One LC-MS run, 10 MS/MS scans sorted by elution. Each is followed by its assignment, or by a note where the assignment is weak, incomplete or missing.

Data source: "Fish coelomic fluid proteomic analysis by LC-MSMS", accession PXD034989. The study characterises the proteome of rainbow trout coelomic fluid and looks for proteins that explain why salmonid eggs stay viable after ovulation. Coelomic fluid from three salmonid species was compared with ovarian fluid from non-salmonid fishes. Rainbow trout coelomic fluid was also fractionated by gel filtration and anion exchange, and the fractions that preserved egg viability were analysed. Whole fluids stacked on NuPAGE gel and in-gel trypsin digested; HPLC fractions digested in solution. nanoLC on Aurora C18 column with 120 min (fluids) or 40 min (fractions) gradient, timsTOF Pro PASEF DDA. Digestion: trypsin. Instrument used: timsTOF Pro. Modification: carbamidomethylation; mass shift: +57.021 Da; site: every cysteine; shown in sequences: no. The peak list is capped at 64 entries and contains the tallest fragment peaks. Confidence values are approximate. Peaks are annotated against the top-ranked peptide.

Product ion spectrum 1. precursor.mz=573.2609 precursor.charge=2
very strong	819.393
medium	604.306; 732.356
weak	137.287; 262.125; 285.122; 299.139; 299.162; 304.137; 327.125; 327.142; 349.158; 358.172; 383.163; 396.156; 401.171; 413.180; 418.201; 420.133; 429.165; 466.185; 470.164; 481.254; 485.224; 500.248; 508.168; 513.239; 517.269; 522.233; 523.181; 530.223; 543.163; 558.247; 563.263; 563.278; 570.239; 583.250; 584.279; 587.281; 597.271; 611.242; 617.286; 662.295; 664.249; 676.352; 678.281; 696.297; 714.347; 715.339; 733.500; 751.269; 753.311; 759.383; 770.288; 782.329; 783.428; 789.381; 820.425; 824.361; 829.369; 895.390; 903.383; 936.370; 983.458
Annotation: {"a2": 299.139, "y6-NH3 2+": 358.172, "b3-H2O": 396.156, "y3-NH3": 401.171, "y3": 418.201, "y4-NH3": 500.248, "y4": 517.269, "y5-NH3": 587.281, "y5": 604.306, "b5-H2O": 611.242, "y6-H2O": 714.347, "y6-NH3": 715.339, "y6": 732.356, "y7": 819.393}
Best match: YYSQSVQDR
Estimated confidence: 95%
PTMs: none
Monoisotopic mass: 1144.5149 Da
Bond coverage: 5 of 8
Neutral mass: 1144.507 Da

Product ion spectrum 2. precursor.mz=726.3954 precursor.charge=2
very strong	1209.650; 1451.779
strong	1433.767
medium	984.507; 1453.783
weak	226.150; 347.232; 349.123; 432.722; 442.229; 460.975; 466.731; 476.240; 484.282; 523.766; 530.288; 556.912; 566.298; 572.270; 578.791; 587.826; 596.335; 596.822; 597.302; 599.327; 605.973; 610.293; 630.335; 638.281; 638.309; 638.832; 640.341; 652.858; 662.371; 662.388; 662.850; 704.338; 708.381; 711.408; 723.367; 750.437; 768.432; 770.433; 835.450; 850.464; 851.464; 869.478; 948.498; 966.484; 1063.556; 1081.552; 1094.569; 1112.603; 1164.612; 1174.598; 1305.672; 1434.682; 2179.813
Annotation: {"internal PKDT": 442.229, "b9-NH3 2+": 476.240, "y4": 484.282, "y11-NH3 2+": 596.822, "y12-H2O 2+": 652.858, "y6": 711.408, "b7-H2O": 723.367, "y7": 768.432, "y8-H2O": 851.464, "y8": 869.478, "y9-H2O": 966.484, "y9": 984.507, "y10": 1112.603, "y11": 1209.650, "b12": 1305.672, "parent": 1451.779}
Best match: ELPKDTGINHSLK
Estimated confidence: 99%
PTMs: none
Monoisotopic mass: 1450.7780 Da
Bond coverage: 8 of 12
Neutral mass: 1450.776 Da

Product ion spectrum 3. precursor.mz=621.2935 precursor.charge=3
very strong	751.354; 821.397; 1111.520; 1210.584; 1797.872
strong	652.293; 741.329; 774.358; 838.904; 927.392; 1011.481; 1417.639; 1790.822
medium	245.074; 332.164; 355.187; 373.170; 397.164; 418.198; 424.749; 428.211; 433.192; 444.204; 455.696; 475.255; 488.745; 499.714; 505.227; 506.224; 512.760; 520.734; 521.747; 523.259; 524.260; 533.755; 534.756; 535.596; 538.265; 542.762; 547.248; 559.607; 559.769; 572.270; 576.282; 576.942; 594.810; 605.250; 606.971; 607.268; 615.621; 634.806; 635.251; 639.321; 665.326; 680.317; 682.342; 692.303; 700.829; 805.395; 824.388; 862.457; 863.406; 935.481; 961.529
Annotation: {"internal AM[+15.9949]L": 332.164, "y3-NH3": 373.170, "b4": 444.204, "b8-NH3 2+": 455.696, "y4": 505.227, "internal KEQH": 523.259, "b10-H2O 2+": 547.248, "b5": 572.270, "parent-NH3 3+": 615.621, "y5": 652.293, "b6-NH3": 692.303, "y12-H2O 2+": 700.829, "y6": 751.354, "y13 2+": 774.358, "b8": 927.392, "y8": 935.481, "b10": 1111.520, "b11": 1210.584, "y15": 1790.822}
Best match: ADKEQHAM[+15.9949]LAVFDENK
Estimated confidence: 99%
PTMs: oxidation on M8
Monoisotopic mass: 1860.8676 Da
Bond coverage: 8 of 15
Neutral mass: 1860.859 Da

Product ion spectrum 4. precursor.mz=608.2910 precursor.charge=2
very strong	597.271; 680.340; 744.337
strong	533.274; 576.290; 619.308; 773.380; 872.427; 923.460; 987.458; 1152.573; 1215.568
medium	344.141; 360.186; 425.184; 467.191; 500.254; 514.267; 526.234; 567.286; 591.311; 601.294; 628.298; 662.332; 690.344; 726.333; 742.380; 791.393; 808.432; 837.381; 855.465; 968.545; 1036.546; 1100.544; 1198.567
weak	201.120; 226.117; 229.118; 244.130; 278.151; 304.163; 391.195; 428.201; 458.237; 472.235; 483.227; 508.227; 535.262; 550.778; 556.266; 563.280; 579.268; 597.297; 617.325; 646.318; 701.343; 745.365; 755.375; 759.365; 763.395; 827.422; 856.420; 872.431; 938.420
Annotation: {"a2": 201.120, "b2": 229.118, "y2": 278.151, "b3": 344.141, "internal DKF": 391.195, "y3": 425.184, "y7-NH3 2+": 428.201, "internal FATM[+15.9949]": 467.191, "b4": 472.235, "y4-H2O": 508.227, "y4": 526.234, "y5-CH4SO": 533.274, "y9 2+": 550.778, "parent-CH4SO 2+": 576.290, "y5-H2O": 579.268, "a5": 591.311, "y5": 597.271, "b5-H2O": 601.294, "b5": 619.308, "y6-CH4SO": 680.340, "b6": 690.344, "y6-H2O": 726.333, "y6": 744.337, "a7": 763.395, "b7-H2O": 773.380, "b7": 791.393, "y7-CH4SO": 808.432, "y7": 872.431, "y8-CH4SO": 923.460, "b8": 938.420, "y8": 987.458, "y9-CH4SO": 1036.546, "y9": 1100.544, "parent": 1215.568}
Best match: DLDKFATM[+15.9949]MK
Estimated confidence: 95%
PTMs: oxidation on M8
Monoisotopic mass: 1214.5675 Da
Bond coverage: 8 of 9
Neutral mass: 1214.567 Da

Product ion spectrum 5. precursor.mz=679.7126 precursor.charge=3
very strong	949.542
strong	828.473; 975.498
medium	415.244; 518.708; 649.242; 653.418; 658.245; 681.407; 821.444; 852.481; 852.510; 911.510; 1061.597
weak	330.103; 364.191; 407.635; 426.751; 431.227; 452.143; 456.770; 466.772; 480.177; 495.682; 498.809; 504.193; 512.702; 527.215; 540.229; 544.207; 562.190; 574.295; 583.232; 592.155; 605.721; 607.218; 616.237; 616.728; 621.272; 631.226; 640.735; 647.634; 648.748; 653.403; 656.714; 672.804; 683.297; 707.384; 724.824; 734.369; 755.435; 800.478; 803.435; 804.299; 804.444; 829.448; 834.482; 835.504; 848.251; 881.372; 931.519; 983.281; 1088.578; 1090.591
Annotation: {"y7 2+": 426.751, "internal PSVF": 431.227, "y8-NH3 2+": 466.772, "internal PPLEH": 574.295, "a6": 653.403, "b6": 681.407, "y6": 755.435, "a7": 800.478, "b7": 828.473, "y7-H2O": 834.482, "y7": 852.481, "b8-CH4SO": 911.510, "y8-H2O": 931.519, "y8": 949.542, "b8": 975.498, "b9": 1088.578}
Best match: IQRPSVFM[+15.9949]LPPLEHTKK
Estimated confidence: 90%
PTMs: oxidation on M8
Monoisotopic mass: 2036.1241 Da
Bond coverage: 6 of 16
Neutral mass: 2036.116 Da

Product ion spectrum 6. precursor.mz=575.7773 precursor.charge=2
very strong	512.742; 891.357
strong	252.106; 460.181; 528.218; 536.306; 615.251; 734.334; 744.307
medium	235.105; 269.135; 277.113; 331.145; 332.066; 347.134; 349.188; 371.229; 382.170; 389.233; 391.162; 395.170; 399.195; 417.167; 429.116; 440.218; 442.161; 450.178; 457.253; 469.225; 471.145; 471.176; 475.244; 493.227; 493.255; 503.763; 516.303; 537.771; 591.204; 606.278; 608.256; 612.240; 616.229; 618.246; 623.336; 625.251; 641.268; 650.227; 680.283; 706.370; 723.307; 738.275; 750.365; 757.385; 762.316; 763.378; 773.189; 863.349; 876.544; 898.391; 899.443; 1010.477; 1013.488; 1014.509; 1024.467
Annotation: {"b2": 252.106, "y3-H2O": 371.229, "y3": 389.233, "y4": 536.306, "b5": 615.251, "b6-H2O": 744.307, "b6": 762.316, "y7": 899.443, "y8": 1013.488}
Best match: HNYAEFLEK
Estimated confidence: 40%
Neutral mass: 1149.540 Da

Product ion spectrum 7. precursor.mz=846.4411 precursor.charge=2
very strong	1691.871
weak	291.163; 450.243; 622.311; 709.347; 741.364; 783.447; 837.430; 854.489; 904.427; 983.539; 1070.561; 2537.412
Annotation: {"y3": 291.163, "y6": 622.311, "y7": 709.347, "b7": 783.447, "parent-H2O 2+": 837.430, "b8": 854.489, "b9": 983.539, "b10": 1070.561, "parent": 1691.871}
Best match: RPTLALMAESPSFSGK
Estimated confidence: 90%
PTMs: none
Monoisotopic mass: 1690.8712 Da
Bond coverage: 5 of 15
Neutral mass: 1690.868 Da

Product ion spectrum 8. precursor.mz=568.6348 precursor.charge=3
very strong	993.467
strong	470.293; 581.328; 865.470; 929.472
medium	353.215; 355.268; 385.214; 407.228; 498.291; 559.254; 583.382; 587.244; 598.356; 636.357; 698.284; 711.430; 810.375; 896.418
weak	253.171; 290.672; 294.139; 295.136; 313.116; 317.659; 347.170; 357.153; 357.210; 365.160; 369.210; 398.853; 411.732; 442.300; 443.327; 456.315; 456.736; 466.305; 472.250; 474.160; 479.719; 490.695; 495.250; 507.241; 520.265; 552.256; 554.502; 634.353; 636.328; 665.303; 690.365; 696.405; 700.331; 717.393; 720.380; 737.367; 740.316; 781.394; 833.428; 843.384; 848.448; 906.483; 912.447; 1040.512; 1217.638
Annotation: {"b3": 355.268, "internal KLD": 357.210, "y3": 407.228, "a4": 442.300, "y4-CH4SO": 456.315, "b4": 470.293, "internal PDM[+15.9949]N": 474.160, "y9-H2O 2+": 552.256, "b5": 583.382, "internal PDM[+15.9949]NL": 587.244, "y5": 634.353, "internal PDM[+15.9949]NLL": 700.331, "b6": 711.430, "y6-CH4SO": 717.393, "y6": 781.394, "y7": 896.418, "b8-NH3": 906.483, "y8-CH4SO": 929.472, "y8": 993.467}
Best match: IKLDIQPDM[+15.9949]NLLM[+15.9949]K
Estimated confidence: 99%
PTMs: oxidation on M9 and oxidation on M13
Monoisotopic mass: 1702.8998 Da
Bond coverage: 8 of 13
Neutral mass: 1702.883 Da

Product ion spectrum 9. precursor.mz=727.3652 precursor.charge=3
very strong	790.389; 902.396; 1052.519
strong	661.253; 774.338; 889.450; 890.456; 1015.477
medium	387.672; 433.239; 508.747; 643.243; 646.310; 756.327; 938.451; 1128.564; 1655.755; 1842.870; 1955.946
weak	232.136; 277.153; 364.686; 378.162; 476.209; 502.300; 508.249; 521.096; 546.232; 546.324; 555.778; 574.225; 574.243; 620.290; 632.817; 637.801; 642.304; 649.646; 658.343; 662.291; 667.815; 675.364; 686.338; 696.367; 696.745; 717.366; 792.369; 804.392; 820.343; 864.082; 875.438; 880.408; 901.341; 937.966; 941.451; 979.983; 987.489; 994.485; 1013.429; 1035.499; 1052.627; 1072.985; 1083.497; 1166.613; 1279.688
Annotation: {"internal LY": 277.153, "internal YVD": 378.162, "b7 2+": 387.672, "y4": 433.239, "b9 2+": 508.249, "a5": 546.232, "y5": 546.324, "b10-H2O 2+": 555.778, "b5": 574.225, "b11-NH3 2+": 637.801, "b6-H2O": 643.243, "b11 2+": 646.310, "y6-NH3": 658.343, "b6": 661.253, "y6": 675.364, "b7-H2O": 756.327, "b7": 774.338, "y7": 790.389, "y8": 889.450, "y8 iso1": 890.456, "b8": 902.396, "a9": 987.489, "b9": 1015.477, "y9-NH3": 1035.499, "y9": 1052.519, "b10": 1128.564}
Best match: HTDGYSLQLLYVDEIGQTK
Estimated confidence: 99%
PTMs: none
Monoisotopic mass: 2179.0797 Da
Bond coverage: 11 of 18
Neutral mass: 2179.074 Da

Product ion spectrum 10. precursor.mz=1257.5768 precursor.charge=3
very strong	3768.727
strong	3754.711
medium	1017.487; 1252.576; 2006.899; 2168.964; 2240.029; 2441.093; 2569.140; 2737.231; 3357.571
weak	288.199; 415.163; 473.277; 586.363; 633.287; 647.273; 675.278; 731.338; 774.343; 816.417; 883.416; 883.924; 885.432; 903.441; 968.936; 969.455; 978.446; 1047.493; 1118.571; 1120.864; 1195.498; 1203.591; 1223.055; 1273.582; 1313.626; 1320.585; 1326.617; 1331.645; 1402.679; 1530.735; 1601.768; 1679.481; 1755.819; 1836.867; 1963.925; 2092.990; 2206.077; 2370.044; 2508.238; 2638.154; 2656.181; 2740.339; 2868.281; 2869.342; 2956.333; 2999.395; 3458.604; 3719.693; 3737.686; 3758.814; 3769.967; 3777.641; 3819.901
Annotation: {"y2": 288.199, "b4": 415.163, "y4": 473.277, "y5": 586.363, "b6": 675.278, "b7": 774.343, "y7": 816.417, "y8-H2O": 885.432, "y8": 903.441, "y9": 1017.487, "b10": 1195.498, "y11": 1203.591, "y12-H2O": 1313.626, "y12": 1331.645, "y13": 1402.679, "y14": 1530.735, "y15": 1601.768, "y31-H2O 2+": 1755.819, "y18": 1963.925, "b17": 2006.899, "b23-NH3": 2638.154, "b24-NH3": 2737.231, "b25": 2868.281}
Best match: [-17.0265]-QMATPYVEEYKDQLQQAYAQAQSVNSDDLNALR
Estimated confidence: 90%
PTMs: cyclisation to pyroglutamate on the N-terminus
Monoisotopic mass: 3769.7530 Da
Bond coverage: 17 of 32
Neutral mass: 3769.709 Da